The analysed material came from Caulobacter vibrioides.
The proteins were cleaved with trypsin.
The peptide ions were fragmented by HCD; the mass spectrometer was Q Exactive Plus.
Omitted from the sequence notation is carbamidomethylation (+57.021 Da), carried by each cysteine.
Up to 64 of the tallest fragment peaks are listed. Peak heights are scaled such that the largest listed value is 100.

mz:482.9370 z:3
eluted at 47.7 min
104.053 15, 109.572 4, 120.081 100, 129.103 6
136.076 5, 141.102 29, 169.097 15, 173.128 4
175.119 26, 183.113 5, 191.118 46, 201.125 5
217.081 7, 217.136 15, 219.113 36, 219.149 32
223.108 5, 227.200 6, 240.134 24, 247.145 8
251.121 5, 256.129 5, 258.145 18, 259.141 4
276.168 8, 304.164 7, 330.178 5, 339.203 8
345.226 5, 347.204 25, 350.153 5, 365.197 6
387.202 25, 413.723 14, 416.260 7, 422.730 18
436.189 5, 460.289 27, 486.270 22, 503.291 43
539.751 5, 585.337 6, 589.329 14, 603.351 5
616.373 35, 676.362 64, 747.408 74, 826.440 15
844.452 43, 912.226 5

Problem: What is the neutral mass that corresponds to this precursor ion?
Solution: The calculation (m/z − 1.00728) × 3 returns 1445.789 Da.

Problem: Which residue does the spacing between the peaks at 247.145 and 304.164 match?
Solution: The residue mass of glycine (G) is 57.021, which matches the gap of 57.019.

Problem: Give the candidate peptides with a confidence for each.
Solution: VFGVTVPASELATR
Probability: 99%

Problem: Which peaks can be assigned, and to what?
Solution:
120.081 → Imm-F
141.102 → PA-CO internal
169.097 → PA internal
173.128 → VT-CO internal
175.119 → y1
183.113 → VT-H2O internal
201.125 → VT internal
217.081 → SE internal
219.149 → a2
240.134 → GVT-H2O internal
247.145 → b2
256.129 → PAS internal
258.145 → GVT internal
259.141 → y2-NH3
276.168 → y2
304.164 → b3
330.178 → y3-NH3
347.204 → y3
365.197 → y7-H2O++
413.723 → y8-H2O++
422.730 → y8++
460.289 → y4
486.270 → b5-H2O
585.337 → b6-H2O
589.329 → y5
603.351 → b6
676.362 → y6
747.408 → y7
826.440 → y8-H2O
844.452 → y8